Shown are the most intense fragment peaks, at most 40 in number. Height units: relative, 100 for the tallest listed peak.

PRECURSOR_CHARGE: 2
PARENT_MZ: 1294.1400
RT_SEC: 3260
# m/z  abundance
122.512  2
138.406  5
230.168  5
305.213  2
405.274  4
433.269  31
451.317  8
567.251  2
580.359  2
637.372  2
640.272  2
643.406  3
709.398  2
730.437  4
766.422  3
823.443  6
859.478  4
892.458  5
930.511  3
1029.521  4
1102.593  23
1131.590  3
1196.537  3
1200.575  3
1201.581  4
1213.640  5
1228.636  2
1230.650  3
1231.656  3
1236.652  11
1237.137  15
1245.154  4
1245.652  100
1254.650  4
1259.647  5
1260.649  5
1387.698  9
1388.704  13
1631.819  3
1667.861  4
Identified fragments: y1 +K[TMTpro] 451.317, y2 +E 580.359, y3 +E 709.398, y4 +G 766.422, y5 +G 823.443, y8 +PLS[Phospho] 1200.575, b1 +[TMTpro]-Q 433.269, b3 +PL 643.406, b4 +S 730.437, b5 +E 859.478, b6 +A 930.511, b8 +SN 1131.590, b9 +Q 1259.647, b10 +Q 1387.698, y6-H3PO4 892.458, y8-H3PO4 1102.593, y9-H3PO4 1230.650, a1 405.274, a9 1231.656, prec-H3PO4(2+) 1245.154, intact tag 305.213, y8 M+1 1201.581, b9 M+1 1260.649, b10 M+1 1388.704
Candidates:
* [TMTpro]-QPLSEASNQQPLS[Phospho]GGEEK[TMTpro] (99%)
Modified residues: a TMTpro tag on the N-terminus, phosphorylation on S13 and a TMTpro tag on K18
Molecular formula: C94[13C]14H178N25[15N]4O41P
Calculated mass: 2586.2824 Da
Error: -6.5 ppm
Intensity explained: 47%
Protein: Anillin (ANLN, Q9NQW6)
Species: Homo sapiens
Measured neutral mass: 2586.265 Da

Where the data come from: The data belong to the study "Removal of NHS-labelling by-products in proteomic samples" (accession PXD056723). Organisms in this study: Homo sapiens and Bos taurus. The sample: strain: Expi293; material: cell line tryptic peptides; treatment: pooled quench conditions; extract: phosphopeptide enriched (Zr IMAC); pooled channels: Tris, hydroxylamine, methylamine quench. The peptides result from digestion with trypsin. Note that the data were acquired on Orbitrap Ascend with HCD fragmentation.